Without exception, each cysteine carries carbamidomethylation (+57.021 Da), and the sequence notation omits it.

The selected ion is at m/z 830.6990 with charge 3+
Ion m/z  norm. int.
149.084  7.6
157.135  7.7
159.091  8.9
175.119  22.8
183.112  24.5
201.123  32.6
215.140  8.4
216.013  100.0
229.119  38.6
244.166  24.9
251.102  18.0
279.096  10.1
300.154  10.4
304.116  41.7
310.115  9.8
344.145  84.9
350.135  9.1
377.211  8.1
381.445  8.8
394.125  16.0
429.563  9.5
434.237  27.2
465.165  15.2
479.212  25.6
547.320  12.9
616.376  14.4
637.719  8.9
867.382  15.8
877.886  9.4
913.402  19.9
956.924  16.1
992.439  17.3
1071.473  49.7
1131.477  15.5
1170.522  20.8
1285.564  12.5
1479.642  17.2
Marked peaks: 175.119 = y1 +R, 377.211 = y3 +TT, 434.237 = y4 +G, 547.320 = y5 +L, 867.382 = y7 +CC, 1071.473 = y9 +GF, 1170.522 = y10 +V, 1285.564 = y11 +D, 1479.642 = y13 +GH, 877.886 = y15^2 +FQ, 913.402 = y16^2 +A, 956.924 = y17^2 +S, 992.439 = y18^2 +A, 1131.477 = y20^2 +DY, 229.119 = b2 +LD, 344.145 = b3 +D, 201.123 = a2, 251.102 = int(DY-CO), 279.096 = int(DY), 310.115 = int(GHD), 350.135 = int(DYA), 394.125 = int(DDY)
Sequence: LDDYASAFQGHDVGFCCLGTTR, very high, 99%
Calculated mass: 2489.0740 Da; Precursor mass error: +0.5 ppm; Backbone bonds with an ion: 15 of 21; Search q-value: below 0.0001; From protein: Protein HTATIP2 (HTATIP2, A0AAA9SZM8); Position in protein: 148-169; Species: Bos taurus; Order taken from the database: L1-D2, F8-Q9, G10-H11, G14-F15

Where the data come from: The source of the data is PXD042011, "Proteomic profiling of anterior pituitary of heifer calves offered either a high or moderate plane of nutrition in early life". Species: Bos taurus. Recorded for this sample: material: anterior pituitary; time: 21 weeks of age. Proteins were digested with trypsin. Instrument: Q Exactive HF (fragmentation by HCD).